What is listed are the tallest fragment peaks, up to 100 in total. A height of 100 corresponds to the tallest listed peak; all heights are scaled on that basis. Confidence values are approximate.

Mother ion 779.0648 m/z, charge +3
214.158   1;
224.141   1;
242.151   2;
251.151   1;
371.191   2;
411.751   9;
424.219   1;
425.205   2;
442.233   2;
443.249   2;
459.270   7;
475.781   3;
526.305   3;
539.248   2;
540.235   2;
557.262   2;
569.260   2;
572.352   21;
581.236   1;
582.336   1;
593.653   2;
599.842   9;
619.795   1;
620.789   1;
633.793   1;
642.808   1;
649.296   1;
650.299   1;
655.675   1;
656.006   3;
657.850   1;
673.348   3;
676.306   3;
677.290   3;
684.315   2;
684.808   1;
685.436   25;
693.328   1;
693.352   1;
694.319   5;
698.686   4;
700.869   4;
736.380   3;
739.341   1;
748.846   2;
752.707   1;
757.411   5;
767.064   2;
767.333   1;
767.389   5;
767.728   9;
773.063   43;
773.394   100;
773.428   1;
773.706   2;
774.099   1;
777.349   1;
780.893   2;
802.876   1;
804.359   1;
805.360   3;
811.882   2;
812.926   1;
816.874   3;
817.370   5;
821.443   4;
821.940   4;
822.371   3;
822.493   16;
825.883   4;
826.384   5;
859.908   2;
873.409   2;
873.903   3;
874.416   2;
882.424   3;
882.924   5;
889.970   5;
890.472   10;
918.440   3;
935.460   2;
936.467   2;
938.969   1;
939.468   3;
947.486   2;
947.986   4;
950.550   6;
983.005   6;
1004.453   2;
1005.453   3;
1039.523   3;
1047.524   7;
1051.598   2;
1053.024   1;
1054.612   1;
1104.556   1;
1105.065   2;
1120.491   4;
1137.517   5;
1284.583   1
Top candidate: QLEADHQITDFSQHIINIGR, probability 99%
Calculated mass: 2334.1717 Da
Precursor error: +0.4 ppm
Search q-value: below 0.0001
Assigned peaks:
p-NH3³⁺ 773.394
p-H2O³⁺ 773.063
y6 685.436
y5 572.352
y7 822.493
y15²⁺+i 890.472
y7²⁺ 411.751
y18²⁺ 1047.524
y4 459.270
y8 950.550
y17²⁺ 983.005
y15²⁺ 889.970
b14-NH3²⁺ 817.370
y13²⁺ 757.411
b14²⁺+i 826.384
b6 694.319
b15²⁺+i 882.924
y14²⁺+i 821.940
y12²⁺ 700.869
y16²⁺+i 947.986
y14²⁺ 821.443
b14²⁺ 825.883
y18³⁺ 698.686
b7-NH3 805.360
b15²⁺ 882.424
y8²⁺ 475.781
b6-NH3 677.290
b6-H2O 676.306
b15-NH3²⁺ 873.903
y19³⁺ 736.380
b14-H2O²⁺ 816.874
b8-NH3 918.440
b7 822.371
y17³⁺+i 656.006
b12-H2O²⁺ 684.315
b13-NH3²⁺ 748.846
b5 557.262
b15-H2O²⁺ 873.409
b3 371.191
y16²⁺ 947.486
b4-NH3 425.205
b8+i 936.467
b4 442.233
b5-H2O 539.248
b8 935.460
b5-NH3 540.235
b2 242.151
b12-NH3²⁺ 684.808
b2-H2O 224.141
b12²⁺ 693.328
b7-H2O 804.359
b16²⁺ 938.969
y17³⁺ 655.675
b4-H2O 424.219
a2 214.158
y14-NH3²⁺ 812.926
internal HI 251.151

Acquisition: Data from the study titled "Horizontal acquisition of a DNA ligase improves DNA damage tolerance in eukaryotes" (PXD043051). Organism of origin: Adineta vaga. The sample: material: whole animal soluble protein extract. Proteins were subjected to digestion with trypsin. Spectrometer: timsTOF Pro.